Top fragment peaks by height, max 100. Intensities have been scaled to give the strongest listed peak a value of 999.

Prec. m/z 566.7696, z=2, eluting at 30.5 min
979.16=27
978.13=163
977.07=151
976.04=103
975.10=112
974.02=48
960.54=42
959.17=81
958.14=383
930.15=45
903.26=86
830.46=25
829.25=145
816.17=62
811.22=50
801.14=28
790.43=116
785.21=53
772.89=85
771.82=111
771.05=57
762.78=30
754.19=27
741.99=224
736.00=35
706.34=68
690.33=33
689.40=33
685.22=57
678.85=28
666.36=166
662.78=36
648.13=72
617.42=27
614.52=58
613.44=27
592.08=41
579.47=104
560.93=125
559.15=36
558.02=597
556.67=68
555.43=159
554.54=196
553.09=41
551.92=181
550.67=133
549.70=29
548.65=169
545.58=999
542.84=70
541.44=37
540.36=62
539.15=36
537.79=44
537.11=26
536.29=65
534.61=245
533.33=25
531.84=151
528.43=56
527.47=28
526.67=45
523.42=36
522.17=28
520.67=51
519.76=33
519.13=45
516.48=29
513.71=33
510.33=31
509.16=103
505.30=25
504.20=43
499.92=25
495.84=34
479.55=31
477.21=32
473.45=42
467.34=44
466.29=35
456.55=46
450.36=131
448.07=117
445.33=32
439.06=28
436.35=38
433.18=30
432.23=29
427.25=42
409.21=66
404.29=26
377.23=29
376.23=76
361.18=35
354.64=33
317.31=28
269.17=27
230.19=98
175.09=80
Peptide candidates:
#1 (tmt)-SMMSYER	99%
Mods: a TMT 6/10/11-plex tag on the N-terminus | Molecular formula: C44[13C]4H78N11[15N]O15S2 | Error: -0.8 ppm | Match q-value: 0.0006 | Source protein: Protein SON (SON, P18583) | Stretches of unproven order: none
Explained peaks:
y1: 175.09
y3: 467.34
y5: 685.22
b1: 317.31
b2: 448.07
b3: 579.47
b4: 666.36
b5: 829.25
b6: 958.14
y4-H2O: 536.29
parent-H2O++: 558.02
b6 iso1: 959.17

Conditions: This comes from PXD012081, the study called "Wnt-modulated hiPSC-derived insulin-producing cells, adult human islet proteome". Biological source: Homo sapiens. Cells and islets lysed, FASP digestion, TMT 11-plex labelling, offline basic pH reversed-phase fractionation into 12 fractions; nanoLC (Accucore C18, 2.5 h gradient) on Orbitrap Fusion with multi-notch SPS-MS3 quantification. Sample details: run type: fraction series; material: hiPSC-derived pancreatic endocrine cells and adult pancreatic islets (mixed in TMT pool); extract: basic pH reversed-phase peptide fraction. The sample was digested using trypsin. Fragmentation: CID; instrument: Orbitrap Fusion. Fragment m/z values are accurate only to about 0.5.